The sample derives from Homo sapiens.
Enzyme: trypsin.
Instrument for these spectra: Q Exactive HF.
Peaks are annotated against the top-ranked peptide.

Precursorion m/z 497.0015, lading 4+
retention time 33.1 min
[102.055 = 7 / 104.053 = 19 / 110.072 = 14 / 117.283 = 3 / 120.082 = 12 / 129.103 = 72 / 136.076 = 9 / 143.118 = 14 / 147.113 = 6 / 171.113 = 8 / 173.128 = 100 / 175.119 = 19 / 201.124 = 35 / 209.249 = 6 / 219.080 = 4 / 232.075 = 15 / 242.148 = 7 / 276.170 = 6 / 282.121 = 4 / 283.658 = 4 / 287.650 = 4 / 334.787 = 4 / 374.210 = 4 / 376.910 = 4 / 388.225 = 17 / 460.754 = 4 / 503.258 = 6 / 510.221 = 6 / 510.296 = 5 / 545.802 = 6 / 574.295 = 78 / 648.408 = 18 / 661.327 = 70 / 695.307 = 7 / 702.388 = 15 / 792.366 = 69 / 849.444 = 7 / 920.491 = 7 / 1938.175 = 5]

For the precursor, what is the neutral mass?
1983.977 Da; that is (m/z − 1.00728) times 4.

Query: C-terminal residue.
Arginine, i.e. R.

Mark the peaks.
175.12 -> y1, 574.30 -> y5, 287.65 -> y5^2, 702.39 -> y6, 849.44 -> y7, 920.49 -> y8, 460.75 -> y8^2, 545.80 -> y10^2, 282.12 -> b3, 510.22 -> b5, 695.31 -> b7, 242.15 -> AAV internal, 102.06 -> imm(E), 110.07 -> imm(H), 120.08 -> imm(F)

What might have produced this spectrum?
GSHLDQGEAAVAFKPTSNR
Confidence in the match: 0.99
Competing matches: nothing close

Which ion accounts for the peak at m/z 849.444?
It is y7 at m/z 849.444: the last 7 residues (FKPTSNR), charge 1+.

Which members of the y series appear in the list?
y1, y5, y6, y7, y8 and y10.